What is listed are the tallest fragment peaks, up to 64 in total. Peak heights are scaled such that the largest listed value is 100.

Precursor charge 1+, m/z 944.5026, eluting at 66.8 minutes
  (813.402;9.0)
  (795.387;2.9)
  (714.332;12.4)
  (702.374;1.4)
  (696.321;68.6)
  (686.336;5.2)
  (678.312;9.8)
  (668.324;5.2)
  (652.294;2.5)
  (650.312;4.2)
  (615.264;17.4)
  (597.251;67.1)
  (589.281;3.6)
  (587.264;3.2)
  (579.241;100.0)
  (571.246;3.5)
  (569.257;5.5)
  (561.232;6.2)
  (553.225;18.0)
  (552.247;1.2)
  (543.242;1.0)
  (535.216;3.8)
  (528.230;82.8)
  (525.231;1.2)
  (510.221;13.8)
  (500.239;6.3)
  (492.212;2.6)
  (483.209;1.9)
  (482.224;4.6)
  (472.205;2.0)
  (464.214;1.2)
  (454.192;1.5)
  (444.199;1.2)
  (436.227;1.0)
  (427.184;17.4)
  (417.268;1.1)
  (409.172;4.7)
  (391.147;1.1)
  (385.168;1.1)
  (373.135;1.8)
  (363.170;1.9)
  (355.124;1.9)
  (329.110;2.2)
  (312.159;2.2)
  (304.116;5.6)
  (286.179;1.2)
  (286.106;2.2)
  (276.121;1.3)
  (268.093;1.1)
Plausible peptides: {"(-17.03)-QISDTSVVL": "99%"}
PTMs: cyclisation to pyroglutamate on the N-terminus
Chemical formula: C41H69N9O16
Error: +9.6 ppm
Explained intensity: 63%
Matched peaks: {"286.106": "int. SDT-H2O", "286.179": "int. SVV", "304.116": "int. SDT", "312.159": "b3", "391.147": "int. SDTS", "409.172": "b4-H2O", "417.268": "y4", "427.184": "b4", "500.239": "a5", "510.221": "b5-H2O", "528.230": "b5", "587.264": "a6", "597.251": "b6-H2O", "615.264": "b6", "686.336": "a7", "696.321": "b7-H2O", "702.374": "y7-H2O", "714.332": "b7", "795.387": "b8-H2O", "813.402": "b8"}

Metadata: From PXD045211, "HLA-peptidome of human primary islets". Species sampled: Homo sapiens. Experimental condition: material: pancreatic islets; clinical group: non-diabetic donor; treatment: none (untreated); extract: HLA class I-bound peptides (W6/32 immunoprecipitation). Sample preparation did not include digestion with a protease. The measurements were made on timsTOF SCP.